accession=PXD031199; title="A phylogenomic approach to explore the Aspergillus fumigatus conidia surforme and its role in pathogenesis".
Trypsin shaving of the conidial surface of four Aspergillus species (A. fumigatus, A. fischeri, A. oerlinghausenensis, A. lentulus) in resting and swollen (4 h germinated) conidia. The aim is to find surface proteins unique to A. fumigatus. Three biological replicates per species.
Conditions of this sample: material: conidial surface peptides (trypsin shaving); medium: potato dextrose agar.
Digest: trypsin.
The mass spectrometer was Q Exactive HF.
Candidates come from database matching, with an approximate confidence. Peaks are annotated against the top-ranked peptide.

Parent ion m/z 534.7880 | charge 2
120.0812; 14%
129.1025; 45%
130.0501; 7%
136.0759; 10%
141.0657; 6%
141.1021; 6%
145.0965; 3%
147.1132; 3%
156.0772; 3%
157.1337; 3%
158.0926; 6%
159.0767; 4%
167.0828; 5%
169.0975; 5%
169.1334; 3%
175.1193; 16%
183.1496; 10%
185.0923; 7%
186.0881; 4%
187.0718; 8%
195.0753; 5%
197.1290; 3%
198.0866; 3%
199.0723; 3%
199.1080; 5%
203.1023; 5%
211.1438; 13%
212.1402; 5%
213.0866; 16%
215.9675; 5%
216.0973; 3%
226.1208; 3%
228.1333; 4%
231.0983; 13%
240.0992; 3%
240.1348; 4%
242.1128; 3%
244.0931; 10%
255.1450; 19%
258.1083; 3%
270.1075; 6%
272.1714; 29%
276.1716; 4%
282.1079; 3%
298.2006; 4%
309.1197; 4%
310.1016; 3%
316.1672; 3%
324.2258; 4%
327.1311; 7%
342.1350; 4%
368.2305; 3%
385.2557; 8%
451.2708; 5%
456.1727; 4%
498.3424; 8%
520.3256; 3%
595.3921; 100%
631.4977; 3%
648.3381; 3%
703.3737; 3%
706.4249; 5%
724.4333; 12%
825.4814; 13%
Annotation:
158.0926  y1-NH3
159.0767  int. GE-CO
175.1193  y1
183.1496  int. PL-CO
187.0718  int. GE
203.1023  int. ET-CO
211.1438  int. PL
213.0866  int. ET-H2O
216.0973  a3
231.0983  int. ET
244.0931  b3
255.1450  y2-NH3
272.1714  y2
298.2006  y5^2+
324.2258  int. PLL
327.1311  b4-H2O
368.2305  y3-NH3
385.2557  y3
456.1727  b5-H2O
498.3424  y4
595.3921  y5
706.4249  y6-H2O
724.4333  y6
825.4814  y7
Match: GGETEPLLPR
Confidence: very high, 99%
Competing matches: none
Mods: none | Chemical formula: C46H77N13O16 | Precursor error: +0.3 ppm | Explained intensity: 60% | Bond coverage: 7 of 9 | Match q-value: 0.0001 | Observed mass: 1067.561 Da | Termini: one end was not made by the enzyme | Order not fixed by the main ion series: G1-E3